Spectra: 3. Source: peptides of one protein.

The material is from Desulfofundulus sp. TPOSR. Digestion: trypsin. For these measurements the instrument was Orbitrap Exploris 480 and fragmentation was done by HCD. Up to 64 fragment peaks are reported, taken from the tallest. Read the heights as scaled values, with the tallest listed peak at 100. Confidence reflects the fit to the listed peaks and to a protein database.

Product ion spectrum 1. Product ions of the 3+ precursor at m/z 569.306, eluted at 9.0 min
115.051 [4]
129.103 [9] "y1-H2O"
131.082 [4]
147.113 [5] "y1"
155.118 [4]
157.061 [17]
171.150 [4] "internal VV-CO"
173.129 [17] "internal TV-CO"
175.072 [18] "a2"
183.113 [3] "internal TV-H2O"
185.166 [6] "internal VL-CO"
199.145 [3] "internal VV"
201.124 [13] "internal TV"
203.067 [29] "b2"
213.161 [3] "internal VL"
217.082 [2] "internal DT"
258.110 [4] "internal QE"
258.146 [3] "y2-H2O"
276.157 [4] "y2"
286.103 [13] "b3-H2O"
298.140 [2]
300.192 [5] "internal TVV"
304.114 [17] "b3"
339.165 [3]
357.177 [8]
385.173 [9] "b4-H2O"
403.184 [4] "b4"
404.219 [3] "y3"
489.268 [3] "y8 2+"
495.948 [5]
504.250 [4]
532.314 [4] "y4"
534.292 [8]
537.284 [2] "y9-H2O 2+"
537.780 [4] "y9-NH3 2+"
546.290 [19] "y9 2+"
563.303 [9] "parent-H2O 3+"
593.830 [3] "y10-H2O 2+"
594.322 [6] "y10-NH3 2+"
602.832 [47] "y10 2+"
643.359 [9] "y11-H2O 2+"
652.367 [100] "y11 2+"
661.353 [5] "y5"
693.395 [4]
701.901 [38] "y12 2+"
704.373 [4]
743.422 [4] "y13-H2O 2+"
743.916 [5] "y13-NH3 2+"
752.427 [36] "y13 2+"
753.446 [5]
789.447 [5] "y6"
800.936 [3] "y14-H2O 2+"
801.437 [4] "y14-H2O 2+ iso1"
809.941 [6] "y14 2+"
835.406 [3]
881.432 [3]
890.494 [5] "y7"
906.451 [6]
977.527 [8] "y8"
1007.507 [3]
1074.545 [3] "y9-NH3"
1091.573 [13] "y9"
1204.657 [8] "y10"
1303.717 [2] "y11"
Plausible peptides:
1) SDTVVLNSTKEKQEK, probability 99%

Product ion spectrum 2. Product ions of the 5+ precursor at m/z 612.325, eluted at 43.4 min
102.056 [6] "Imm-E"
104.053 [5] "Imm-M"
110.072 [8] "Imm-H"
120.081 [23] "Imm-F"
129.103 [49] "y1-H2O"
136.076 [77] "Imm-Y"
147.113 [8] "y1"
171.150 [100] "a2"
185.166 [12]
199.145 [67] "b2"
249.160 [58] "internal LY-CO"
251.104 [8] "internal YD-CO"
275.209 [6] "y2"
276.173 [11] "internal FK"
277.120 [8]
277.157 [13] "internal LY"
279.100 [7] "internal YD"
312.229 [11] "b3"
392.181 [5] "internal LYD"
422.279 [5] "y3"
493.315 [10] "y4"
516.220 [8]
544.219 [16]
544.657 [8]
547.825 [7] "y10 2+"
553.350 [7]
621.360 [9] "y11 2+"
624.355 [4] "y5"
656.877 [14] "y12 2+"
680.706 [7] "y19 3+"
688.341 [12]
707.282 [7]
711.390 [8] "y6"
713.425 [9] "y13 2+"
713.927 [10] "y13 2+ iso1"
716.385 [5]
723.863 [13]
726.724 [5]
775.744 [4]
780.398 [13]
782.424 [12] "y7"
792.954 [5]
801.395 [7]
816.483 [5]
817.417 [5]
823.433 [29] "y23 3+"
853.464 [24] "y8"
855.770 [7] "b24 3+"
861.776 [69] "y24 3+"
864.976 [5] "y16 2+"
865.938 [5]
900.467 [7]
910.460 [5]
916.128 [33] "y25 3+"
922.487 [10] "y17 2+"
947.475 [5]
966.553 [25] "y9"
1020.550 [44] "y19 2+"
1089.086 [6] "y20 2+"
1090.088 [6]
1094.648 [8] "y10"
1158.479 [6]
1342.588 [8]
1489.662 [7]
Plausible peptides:
1) VVLYDGSFHPVDSSELAFKIAASMAFKK, probability 99%

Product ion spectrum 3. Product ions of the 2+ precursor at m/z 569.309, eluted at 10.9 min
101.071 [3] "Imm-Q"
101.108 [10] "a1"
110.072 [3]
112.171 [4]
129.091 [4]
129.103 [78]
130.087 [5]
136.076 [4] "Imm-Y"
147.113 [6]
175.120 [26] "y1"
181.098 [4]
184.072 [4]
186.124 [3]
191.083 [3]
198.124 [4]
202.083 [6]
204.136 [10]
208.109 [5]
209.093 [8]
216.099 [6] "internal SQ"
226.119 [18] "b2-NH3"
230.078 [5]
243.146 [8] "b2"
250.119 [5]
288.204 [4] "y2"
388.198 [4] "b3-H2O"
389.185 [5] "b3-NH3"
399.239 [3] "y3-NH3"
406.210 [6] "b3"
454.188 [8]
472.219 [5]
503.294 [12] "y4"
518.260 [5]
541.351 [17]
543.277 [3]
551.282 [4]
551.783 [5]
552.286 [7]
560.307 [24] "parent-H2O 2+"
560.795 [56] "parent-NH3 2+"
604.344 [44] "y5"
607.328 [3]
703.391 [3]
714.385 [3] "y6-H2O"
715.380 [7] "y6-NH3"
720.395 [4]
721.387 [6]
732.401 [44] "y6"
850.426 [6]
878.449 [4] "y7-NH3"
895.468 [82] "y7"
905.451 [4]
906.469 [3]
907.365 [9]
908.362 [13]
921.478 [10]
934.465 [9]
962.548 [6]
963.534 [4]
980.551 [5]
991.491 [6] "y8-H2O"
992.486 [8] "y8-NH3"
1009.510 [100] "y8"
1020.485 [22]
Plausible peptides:
1) KNYQTSQIR, probability 99%

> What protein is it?
Elongation factor G (SAMN02745219_00901, A0A1M6DGA6, Desulfofundulus thermosubterraneus).

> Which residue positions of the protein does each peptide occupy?
KNYQTSQIR (2-10), SDTVVLNSTKEKQEK (313-327), VVLYDGSFHPVDSSELAFKIAASMAFKK (539-566).

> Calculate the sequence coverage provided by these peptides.
52 of 673 residues (8%).